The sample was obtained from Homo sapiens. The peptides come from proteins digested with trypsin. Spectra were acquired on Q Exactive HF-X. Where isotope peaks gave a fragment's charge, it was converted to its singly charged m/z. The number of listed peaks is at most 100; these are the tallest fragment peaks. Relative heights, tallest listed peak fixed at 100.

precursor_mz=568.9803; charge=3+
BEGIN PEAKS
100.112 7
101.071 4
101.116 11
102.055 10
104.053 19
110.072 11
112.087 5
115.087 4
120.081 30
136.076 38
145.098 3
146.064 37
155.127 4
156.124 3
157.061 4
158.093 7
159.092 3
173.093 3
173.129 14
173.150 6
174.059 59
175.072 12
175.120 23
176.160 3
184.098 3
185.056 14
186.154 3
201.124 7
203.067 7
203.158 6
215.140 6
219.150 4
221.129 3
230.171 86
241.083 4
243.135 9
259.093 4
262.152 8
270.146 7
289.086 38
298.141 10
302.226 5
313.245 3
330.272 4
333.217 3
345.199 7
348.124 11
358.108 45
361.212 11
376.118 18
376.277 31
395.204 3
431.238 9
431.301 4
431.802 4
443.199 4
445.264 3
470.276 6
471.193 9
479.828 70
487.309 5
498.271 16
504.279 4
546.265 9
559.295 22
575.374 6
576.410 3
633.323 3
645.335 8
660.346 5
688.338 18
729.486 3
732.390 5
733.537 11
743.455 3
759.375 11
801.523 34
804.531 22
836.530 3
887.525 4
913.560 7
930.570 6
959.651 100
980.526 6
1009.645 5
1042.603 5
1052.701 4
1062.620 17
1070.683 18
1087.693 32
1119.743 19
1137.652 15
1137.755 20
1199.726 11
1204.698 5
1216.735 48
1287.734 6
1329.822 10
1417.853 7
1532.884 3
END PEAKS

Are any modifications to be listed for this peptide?
Yes, as follows: acetylation on the N-terminus, a TMT 6/10/11-plex tag on K9 and a TMT 6/10/11-plex tag on K10.

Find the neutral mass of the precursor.
1703.919 Da [(m/z − 1.00728) × 3].

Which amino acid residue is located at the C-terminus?
Lysine (K).

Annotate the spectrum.
376.277 y1 +K[TMT6plex] | 733.537 y2 +K[TMT6plex] | 431.301 y3 2+ +Q | 479.828 y4 2+ +P | 1087.693 y5 +E | 1216.735 y6 +E | 1329.822 y7 +L | 174.059 b1 +[Acetyl]-M | 289.086 b2 +D | 376.118 b3 +S | 358.108 b3-H2O | 471.193 b4-H2O | 146.064 a1 | 348.124 a3 | 101.071 Q immonium | 102.055 E immonium | 104.053 M immonium | 230.171 cleaved tag

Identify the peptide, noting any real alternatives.
[Acetyl]-MDSLEEPQK[TMT6plex]K[TMT6plex]
Confidence in the match: firm, 99%
Not ruled out: none in contention

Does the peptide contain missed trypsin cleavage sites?
Number missed: 1, directly after K9.

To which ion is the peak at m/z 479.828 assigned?
The peak at m/z 479.828 is the ion y4 2+, which here means the last 4 residues (PQKK), charge 2+.

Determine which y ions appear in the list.
y1, y2, y3, y4, y5, y6 and y7.

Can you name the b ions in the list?
b1, b2 and b3.